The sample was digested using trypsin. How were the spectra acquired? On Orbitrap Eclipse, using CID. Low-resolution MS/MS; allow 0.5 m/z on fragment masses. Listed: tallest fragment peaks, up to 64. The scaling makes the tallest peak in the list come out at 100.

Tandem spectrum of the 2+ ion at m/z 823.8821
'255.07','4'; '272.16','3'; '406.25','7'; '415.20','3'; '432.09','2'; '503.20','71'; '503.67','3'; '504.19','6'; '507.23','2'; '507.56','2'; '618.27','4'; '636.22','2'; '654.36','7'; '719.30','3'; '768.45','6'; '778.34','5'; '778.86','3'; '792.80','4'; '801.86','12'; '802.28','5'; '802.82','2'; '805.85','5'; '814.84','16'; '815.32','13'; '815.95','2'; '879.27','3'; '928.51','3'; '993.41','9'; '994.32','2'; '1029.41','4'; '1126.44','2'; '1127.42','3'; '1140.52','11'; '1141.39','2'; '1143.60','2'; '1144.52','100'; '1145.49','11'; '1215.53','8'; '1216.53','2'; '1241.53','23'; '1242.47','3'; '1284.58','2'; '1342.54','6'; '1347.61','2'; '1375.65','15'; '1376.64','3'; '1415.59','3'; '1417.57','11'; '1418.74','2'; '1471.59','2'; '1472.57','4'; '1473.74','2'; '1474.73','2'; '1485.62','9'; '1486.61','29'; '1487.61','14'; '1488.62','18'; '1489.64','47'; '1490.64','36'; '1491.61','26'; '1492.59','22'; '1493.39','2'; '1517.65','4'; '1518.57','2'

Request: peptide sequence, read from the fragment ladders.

The precursor sits at m/z 823.8821 with charge 2+, so the neutral mass is 1645.750 Da.

y ions read from the C-terminal end; the starting point is water plus a proton (19.018):
y2 272.16: +253.14 = a gap consistent with P + R
y4 503.20: +231.04 = a gap consistent with A + C(+57.02)
y5 618.27: +115.07 = D
y6 719.30: +101.03 = T
y7 879.27: +159.97 = C(+57.02)
y8 993.41: +114.14 = N
y9 1140.52: +147.11 = F
y10 1241.53: +101.01 = T
How far from the last y ion to MH+? 405.23 = T with the terminal +304.21

From the N-terminus, the b series, with one proton (1.007) as its origin:
b1 406.25: +405.24 = T with the terminal +304.21
b2 507.23: +100.98 = T
b3 654.36: +147.13 = F
b4 768.45: +114.09 = N
b5 928.51: +160.06 = C(+57.02)
b6 1029.41: +100.90 = T
b7 1144.52: +115.11 = D
b8 1215.53: +71.01 = A
b9 1375.65: +160.12 = C(+57.02)
b10 1472.57: +96.92 = P
Interval from the last b ion to the full peptide (MH+ less H2O): 156.18 = R

Sequence matched: (tmtpro)-TTFNC(cam)TDAC(cam)PR (theoretical mass 1645.751 Da).

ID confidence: 0.99
Peaks accounted for:
y2: 272.16
y4: 503.20
y5: 618.27
y6: 719.30
y7: 879.27
y8: 993.41
y9: 1140.52
y10: 1241.53
b1: 406.25
b2: 507.23
b3: 654.36
b4: 768.45
b5: 928.51
b6: 1029.41
b7: 1144.52
b8: 1215.53
b9: 1375.65
b10: 1472.57
y2-NH3: 255.07
y3-NH3: 415.20
b7-NH3: 1127.42
prec-H2O^2: 814.84
y8+i: 994.32
y9+i: 1141.39
b7+i: 1145.49
b8+i: 1216.53
y10+i: 1242.47
b9+i: 1376.64
b10+i: 1473.74